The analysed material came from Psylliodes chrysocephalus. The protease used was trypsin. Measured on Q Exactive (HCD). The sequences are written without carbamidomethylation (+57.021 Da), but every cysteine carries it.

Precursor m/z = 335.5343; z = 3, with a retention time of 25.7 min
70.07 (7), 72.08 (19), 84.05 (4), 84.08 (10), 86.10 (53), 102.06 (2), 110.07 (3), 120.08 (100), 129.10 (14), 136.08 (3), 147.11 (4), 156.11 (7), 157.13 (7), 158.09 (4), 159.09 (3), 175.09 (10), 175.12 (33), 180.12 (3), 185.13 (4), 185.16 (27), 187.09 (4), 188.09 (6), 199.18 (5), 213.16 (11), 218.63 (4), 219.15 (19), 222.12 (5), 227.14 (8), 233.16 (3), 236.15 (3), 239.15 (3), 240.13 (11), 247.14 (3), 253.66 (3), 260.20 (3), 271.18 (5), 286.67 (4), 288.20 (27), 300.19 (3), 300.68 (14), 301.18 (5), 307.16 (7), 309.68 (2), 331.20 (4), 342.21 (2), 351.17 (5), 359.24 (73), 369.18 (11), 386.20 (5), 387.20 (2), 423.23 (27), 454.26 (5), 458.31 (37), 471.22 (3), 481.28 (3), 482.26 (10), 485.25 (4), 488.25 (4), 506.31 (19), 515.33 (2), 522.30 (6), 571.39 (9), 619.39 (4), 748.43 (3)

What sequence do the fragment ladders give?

Neutral precursor mass: 1003.581 Da, from m/z 335.5343 at charge 3+.

y series, reading in from the C-terminus, initial value water plus a proton (19.018):
y1 175.12: +156.10 = R
y2 288.20: +113.08 = L/I
y3 359.24: +71.04 = A
y4 506.31: +147.07 = F
y5 619.39: +113.08 = L/I
y6 748.43: +129.04 = E
The last y ion falls 256.16 short of MH+, which corresponds to a gap that could be K + Q

Result: [256.16]ELFALR, incomplete where a mass is shown. L stands for leucine or isoleucine, which have the same mass.

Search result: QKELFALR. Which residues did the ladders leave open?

QK weighs 256.154, for the gap of 256.16.
Whole peptide: calculated 1003.581 Da, measured 1003.581.

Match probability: 0.99
Peaks accounted for: y1 at 175.12; y2 at 288.20; y3 at 359.24; y3^2+ at 180.12; y4 at 506.31; y4^2+ at 253.66; y5 at 619.39; y6 at 748.43; b3 at 386.20; y1-NH3 at 158.09; y2-NH3 at 271.18; y3-NH3 at 342.21; b2-H2O at 239.15; b2-NH3 at 240.13; b2-H2O^2+ at 120.08; b3-NH3 at 369.18; b4-H2O at 481.28; b4-NH3 at 482.26; internal AL-CO at 157.13; internal AL at 185.13; imm(E-H2O) at 84.05; imm(K-NH3) at 84.08; imm(L/I) at 86.10; imm(E) at 102.06